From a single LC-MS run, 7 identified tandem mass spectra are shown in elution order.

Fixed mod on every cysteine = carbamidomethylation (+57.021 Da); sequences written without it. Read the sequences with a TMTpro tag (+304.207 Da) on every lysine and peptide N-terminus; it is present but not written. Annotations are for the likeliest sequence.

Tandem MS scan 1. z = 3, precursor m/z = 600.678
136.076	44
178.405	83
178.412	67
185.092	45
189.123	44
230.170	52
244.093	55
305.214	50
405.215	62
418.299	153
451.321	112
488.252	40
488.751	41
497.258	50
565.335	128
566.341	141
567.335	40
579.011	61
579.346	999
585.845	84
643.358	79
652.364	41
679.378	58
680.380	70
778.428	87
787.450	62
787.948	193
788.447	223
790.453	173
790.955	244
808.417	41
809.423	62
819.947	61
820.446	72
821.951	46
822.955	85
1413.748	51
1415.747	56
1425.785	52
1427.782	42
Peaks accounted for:
- 305.214: whole tag
- 418.299: b1
- 451.321: y1
- 566.341: y2
- 579.346: parent-CH4SO+++
- 778.428: y4
Leading candidate: LTLSM[Oxidation]RPDDK [probable, 90%]
Theoretical neutral mass: 1799.0108 Da | Explained intensity: 37% | Organism: Homo sapiens | Order taken from the database: T2-R6, P7-D8

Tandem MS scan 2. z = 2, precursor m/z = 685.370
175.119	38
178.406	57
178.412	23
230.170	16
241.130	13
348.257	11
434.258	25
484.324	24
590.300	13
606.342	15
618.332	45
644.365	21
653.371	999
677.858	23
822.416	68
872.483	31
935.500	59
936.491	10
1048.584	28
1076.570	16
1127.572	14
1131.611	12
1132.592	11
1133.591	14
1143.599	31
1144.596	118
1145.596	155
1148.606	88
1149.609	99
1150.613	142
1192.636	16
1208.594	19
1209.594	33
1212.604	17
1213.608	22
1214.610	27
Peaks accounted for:
- 175.119: y1
- 434.258: b1
- 484.324: y4-CH4SO
- 606.342: b3
- 653.371: parent-CH4SO++
- 822.416: b5
- 872.483: y8-CH4SO
- 935.500: b6
- 936.491: y8
- 1048.584: b7
Leading candidate: ETASELLM[Oxidation]R [probable, 90%]
Theoretical neutral mass: 1368.7244 Da | Explained intensity: 55% | Organism: Homo sapiens | Order taken from the database: T2-A3, S4-E5

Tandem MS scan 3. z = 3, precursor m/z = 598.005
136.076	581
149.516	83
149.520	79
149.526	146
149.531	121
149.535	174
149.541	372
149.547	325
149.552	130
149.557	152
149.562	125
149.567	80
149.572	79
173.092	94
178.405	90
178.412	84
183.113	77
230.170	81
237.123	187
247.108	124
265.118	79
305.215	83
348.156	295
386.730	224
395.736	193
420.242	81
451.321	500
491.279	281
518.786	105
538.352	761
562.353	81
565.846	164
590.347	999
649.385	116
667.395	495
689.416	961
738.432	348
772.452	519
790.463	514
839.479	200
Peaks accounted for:
- 136.076: Imm-Y
- 173.092: TA internal
- 237.123: TY-CO internal
- 247.108: TY-H2O internal
- 265.118: TY internal
- 305.215: whole tag
- 420.242: b1
- 451.321: y1
- 491.279: b2
- 538.352: y2
- 562.353: a3
- 590.347: b3
- 649.385: y3-H2O
- 667.395: y3
- 689.416: b4
- 738.432: y4
- 772.452: b5-H2O
- 790.463: b5
- 839.479: y5
Leading candidate: DAVVTYTAESK [secure, 99%]
Theoretical neutral mass: 1790.9911 Da | Explained intensity: 69% | Organism: Homo sapiens | Order taken from the database: none

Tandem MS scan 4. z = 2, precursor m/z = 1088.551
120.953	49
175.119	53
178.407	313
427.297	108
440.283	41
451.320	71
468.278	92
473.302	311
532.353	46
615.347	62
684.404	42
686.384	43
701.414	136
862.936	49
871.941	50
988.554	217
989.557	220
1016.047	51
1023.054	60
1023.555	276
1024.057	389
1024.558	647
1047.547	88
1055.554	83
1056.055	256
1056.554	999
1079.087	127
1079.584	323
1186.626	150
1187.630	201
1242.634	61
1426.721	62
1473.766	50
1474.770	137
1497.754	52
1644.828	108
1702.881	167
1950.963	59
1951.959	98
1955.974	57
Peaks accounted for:
- 175.119: y1
- 440.283: a1
- 468.278: b1
- 615.347: b2
- 684.404: y6
- 686.384: b3
- 1056.554: parent-CH4SO++
- 1426.721: y14-CH4SO
- 1497.754: y15-CH4SO
- 1644.828: y16-CH4SO
Leading candidate: YFAGTM[Oxidation]AEETAPAVLER [probable, 90%]
Theoretical neutral mass: 2175.0843 Da | Explained intensity: 24% | Organism: Homo sapiens | Order taken from the database: G4-A11, P12-E16

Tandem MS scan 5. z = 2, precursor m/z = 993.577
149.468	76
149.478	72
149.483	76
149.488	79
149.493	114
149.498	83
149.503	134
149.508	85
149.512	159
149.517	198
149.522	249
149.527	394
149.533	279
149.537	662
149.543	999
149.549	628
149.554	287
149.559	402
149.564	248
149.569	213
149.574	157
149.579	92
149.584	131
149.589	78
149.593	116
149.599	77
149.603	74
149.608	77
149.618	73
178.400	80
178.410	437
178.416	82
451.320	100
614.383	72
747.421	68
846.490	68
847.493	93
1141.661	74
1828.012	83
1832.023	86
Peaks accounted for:
- 451.320: y1
- 614.383: y2
- 747.421: b4
- 846.490: b5
Leading candidate: AEELVGQEVLYK [probable, 90%]
Theoretical neutral mass: 1985.1330 Da | Explained intensity: 4% | Organism: Homo sapiens | Order taken from the database: A1-L4, G6-L10

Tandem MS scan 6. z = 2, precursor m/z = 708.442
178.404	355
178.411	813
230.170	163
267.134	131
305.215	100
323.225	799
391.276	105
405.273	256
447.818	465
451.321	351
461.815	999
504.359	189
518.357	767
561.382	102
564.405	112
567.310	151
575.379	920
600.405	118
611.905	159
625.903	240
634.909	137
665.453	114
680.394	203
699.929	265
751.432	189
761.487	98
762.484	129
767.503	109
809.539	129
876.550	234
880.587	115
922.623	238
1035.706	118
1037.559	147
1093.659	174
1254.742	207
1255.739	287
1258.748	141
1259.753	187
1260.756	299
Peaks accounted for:
- 305.215: whole tag
- 451.321: y1
- 564.405: y2
- 567.310: b2
- 665.453: y3
- 699.929: parent-NH3++
- 751.432: b4
Leading candidate: DFALTIK [probable, 90%]
Theoretical neutral mass: 1414.8681 Da | Explained intensity: 12% | Organism: Homo sapiens | Order taken from the database: D1-F2, A3-L4

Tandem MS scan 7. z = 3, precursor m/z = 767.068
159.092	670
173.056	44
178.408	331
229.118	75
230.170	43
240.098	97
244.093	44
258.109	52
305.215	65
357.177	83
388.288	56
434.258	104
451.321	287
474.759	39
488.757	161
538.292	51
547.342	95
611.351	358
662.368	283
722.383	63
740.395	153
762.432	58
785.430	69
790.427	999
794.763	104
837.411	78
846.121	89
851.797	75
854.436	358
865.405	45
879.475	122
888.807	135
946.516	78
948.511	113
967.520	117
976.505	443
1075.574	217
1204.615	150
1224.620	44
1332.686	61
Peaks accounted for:
- 159.092: Imm-W
- 229.118: LD internal
- 240.098: EQ-H2O internal
- 244.093: DQ internal
- 258.109: EQ internal
- 305.215: whole tag
- 357.177: LDQ internal
- 434.258: b1
- 451.321: y1
- 547.342: b2
- 611.351: y2
- 662.368: b3
- 722.383: y3-H2O
- 740.395: y3
- 762.432: a4
- 790.427: b4
- 837.411: y4-NH3
- 854.436: y4
- 948.511: a5
- 967.520: y5
- 976.505: b5
- 1075.574: b6
- 1204.615: b7
- 1224.620: y7
- 1332.686: b8
Leading candidate: ELDQWVEQLNECK [secure, 99%]
Theoretical neutral mass: 2298.1811 Da | Explained intensity: 78% | Organism: Homo sapiens | Order taken from the database: none

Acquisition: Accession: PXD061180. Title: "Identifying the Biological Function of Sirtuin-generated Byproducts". Sample species: Homo sapiens. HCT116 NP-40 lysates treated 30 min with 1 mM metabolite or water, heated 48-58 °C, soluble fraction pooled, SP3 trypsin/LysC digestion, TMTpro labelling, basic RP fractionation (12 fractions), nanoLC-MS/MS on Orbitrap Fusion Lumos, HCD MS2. Sample conditions: strain: HCT116; material: cell lysate; extract: soluble fraction after 48-58 °C heat gradient; multiplexed treatments: water control, O-acetyl-ADP-ribose, ADP-ribose, nicotinamide, NAD, AMP (1 mM each). Proteins were cut into peptides with trypsin. Acquired on Orbitrap Fusion Lumos with HCD.